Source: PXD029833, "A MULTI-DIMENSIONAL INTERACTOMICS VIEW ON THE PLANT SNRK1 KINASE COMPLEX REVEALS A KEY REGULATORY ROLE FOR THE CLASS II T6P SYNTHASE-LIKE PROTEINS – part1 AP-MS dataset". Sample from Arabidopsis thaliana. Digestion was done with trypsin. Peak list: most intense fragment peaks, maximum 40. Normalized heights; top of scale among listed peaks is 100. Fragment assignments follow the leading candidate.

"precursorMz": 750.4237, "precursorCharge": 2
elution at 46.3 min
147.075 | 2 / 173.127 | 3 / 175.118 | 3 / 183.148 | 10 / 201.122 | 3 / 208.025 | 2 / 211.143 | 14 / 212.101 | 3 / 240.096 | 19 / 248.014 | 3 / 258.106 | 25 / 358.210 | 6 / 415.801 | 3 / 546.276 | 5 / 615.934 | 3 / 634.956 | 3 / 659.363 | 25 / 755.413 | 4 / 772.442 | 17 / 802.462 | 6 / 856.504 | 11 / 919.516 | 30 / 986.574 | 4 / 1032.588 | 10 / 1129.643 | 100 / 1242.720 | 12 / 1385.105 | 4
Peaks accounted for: 175.12 y1, 546.28 y4, 659.36 y5, 772.44 y6, 919.52 y7, 1032.59 y8, 1129.64 y9, 1242.72 y10, 258.11 b2, 755.41 y6-17, 240.10 b2-18, 183.15 int. LP-28, 211.14 int. LP, 358.21 int. PLF
Top candidate: EQLPLFIIANWR, 0.99
Mods: none; Molecular formula: C72H110N18O17; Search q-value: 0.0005; Neutral mass: 1498.833 Da; Residues whose order the peaks leave open: E1-Q2, A9-W11